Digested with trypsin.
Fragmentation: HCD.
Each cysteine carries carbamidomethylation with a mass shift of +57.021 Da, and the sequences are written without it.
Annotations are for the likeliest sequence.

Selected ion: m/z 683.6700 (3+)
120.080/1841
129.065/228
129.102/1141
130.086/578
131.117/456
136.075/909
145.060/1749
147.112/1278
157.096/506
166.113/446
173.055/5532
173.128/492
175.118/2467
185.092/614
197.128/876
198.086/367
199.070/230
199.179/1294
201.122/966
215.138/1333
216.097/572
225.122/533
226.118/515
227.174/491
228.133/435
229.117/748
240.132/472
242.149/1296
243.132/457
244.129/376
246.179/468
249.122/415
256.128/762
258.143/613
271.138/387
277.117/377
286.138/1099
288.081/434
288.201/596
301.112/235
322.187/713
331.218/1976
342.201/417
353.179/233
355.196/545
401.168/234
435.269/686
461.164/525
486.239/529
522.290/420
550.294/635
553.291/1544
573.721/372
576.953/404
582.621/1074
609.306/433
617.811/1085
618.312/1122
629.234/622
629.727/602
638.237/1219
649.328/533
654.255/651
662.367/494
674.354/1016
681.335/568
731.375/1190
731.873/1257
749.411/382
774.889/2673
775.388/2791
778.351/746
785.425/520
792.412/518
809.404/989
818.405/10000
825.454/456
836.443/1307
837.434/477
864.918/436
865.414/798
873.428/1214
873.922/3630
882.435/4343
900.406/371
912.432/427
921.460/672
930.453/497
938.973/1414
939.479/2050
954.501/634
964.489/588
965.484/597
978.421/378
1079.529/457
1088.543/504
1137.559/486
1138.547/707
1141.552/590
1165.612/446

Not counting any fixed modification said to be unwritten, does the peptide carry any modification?
Yes, modified as follows: carbamylation on the N-terminus.

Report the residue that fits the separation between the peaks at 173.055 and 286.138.
The interval measures 113.083 and matches leucine or isoleucine (L/I), residue mass 113.084.

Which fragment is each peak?
mz,ion
175.118,y1 +R
331.218,y2 +R
166.113,y2²⁺
553.291,y10²⁺
617.811,y11²⁺ +E
674.354,y12²⁺ +L
731.375,y13²⁺ +N
774.889,y14²⁺ +S
818.405,y15²⁺ +S
882.435,y16²⁺ +Q
938.973,y17²⁺ +I
173.055,b1 +[+43.0058]-E
286.138,b2 +I
486.239,y4-NH3
243.132,y4-H2O²⁺
785.425,y7-NH3
1088.543,y10-NH3
809.404,y15-H2O²⁺
873.428,y16-H2O²⁺
873.922,y16-NH3²⁺
145.060,a1
258.143,a2
198.086,int(QS-H2O)
216.097,int(QS)
228.133,int(NL)
242.149,int(IQ)
618.312,y11²⁺ iso1
731.873,y13²⁺ iso1
775.388,y14²⁺ iso1
939.479,y17²⁺ iso1

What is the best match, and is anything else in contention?
[+43.0058]-EIQSSNLETAMSVIGDRR
Estimated confidence: firm, 99%
Not ruled out: -

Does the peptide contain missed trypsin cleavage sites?
After R17; 1 in total.